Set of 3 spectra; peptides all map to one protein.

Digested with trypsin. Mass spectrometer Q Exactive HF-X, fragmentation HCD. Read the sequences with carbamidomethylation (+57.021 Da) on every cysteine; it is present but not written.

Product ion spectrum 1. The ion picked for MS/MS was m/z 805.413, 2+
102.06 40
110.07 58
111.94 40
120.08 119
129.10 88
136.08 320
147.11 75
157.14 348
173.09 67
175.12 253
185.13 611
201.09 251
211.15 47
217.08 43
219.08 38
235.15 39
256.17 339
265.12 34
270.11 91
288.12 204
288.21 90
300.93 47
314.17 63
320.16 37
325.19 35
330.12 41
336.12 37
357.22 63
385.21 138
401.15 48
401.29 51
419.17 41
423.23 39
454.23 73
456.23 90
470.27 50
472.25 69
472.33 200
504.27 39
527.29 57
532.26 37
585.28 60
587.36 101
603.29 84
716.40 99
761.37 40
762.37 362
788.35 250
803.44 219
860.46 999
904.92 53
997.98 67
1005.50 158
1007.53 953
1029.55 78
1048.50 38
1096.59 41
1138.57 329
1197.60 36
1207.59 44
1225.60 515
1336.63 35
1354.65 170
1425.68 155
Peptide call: ALAESMFGSEDALIR (confident)
Ion assignments: 102.06 [imm. E], 120.08 [imm. F], 157.14 [a2], 173.09 [int(AE-CO)], 175.12 [y1], 185.13 [b2], 201.09 [int(AE)], 217.08 [int(ES)], 219.08 [int(SM)], 256.17 [b3], 270.11 [int(AES-H2O)], 288.12 [int(AES)], 288.21 [y2], 314.17 [int(LAE)], 401.29 [y3], 454.23 [b5-H2O], 472.25 [b5], 472.33 [y4], 504.27 [y9^2+], 585.28 [b6-H2O], 587.36 [y5], 603.29 [b6], 716.40 [y6], 761.37 [y14-NH3^2+], 803.44 [y7], 860.46 [y8], 1007.53 [y9], 1138.57 [y10], 1207.59 [y11-H2O], 1225.60 [y11], 1336.63 [y12-H2O], 1354.65 [y12], 1425.68 [y13]

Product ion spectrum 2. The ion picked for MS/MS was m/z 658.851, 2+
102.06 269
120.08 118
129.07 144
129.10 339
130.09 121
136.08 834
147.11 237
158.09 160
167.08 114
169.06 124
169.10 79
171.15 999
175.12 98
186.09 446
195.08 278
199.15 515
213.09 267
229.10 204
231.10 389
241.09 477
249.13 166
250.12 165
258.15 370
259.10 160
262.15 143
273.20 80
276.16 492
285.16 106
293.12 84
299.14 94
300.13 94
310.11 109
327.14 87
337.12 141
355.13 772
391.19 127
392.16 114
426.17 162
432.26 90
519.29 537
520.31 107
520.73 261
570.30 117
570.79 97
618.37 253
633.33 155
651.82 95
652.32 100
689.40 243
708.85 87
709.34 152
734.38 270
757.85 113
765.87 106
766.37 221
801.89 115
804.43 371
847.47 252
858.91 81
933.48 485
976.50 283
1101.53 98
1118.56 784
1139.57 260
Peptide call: VVGQEDAVSAVSR (confident)
Ion assignments: 102.06 [imm. E], 158.09 [y1-NH3], 171.15 [a2], 175.12 [y1], 199.15 [b2], 258.15 [int(AVS)], 262.15 [y2], 285.16 [int(VGQ)], 432.26 [y4], 519.29 [y5], 618.37 [y6], 689.40 [y7], 804.43 [y8], 933.48 [y9], 1101.53 [y11-NH3], 1118.56 [y11]

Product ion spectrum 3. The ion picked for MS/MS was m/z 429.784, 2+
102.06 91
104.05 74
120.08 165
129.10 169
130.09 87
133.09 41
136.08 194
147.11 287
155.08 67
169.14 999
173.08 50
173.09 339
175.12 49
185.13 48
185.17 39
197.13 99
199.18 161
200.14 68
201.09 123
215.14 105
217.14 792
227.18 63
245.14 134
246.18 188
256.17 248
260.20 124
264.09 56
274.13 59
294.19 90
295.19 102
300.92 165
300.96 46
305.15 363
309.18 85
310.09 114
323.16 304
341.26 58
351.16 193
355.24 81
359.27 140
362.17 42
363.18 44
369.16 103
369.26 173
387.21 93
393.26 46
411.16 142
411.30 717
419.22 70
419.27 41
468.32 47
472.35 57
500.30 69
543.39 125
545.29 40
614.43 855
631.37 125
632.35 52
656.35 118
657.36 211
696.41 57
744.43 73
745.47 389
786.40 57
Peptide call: LMAAIIVK (confident)
Ion assignments: 104.05 [imm. M], 129.10 [y1-H2O], 130.09 [y1-NH3], 147.11 [y1], 217.14 [a2], 245.14 [b2], 246.18 [y2], 256.17 [int(AAI)], 274.13 [int(MAA)], 341.26 [y3-H2O], 359.27 [y3], 369.26 [int(AAII)], 387.21 [b4], 472.35 [y4], 500.30 [b5], 543.39 [y5], 614.43 [y6], 745.47 [y7]

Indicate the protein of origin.
ATP-dependent Clp protease ATP-binding subunit (RAK27_12115, A0AAW9JXQ5, Carnobacterium maltaromaticum).

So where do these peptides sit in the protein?
VVGQEDAVSAVSR (520-532), ALAESMFGSEDALIR (567-581), LMAAIIVK (735-742).

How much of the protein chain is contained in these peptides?
covered=36; length=830 residues; coverage=4%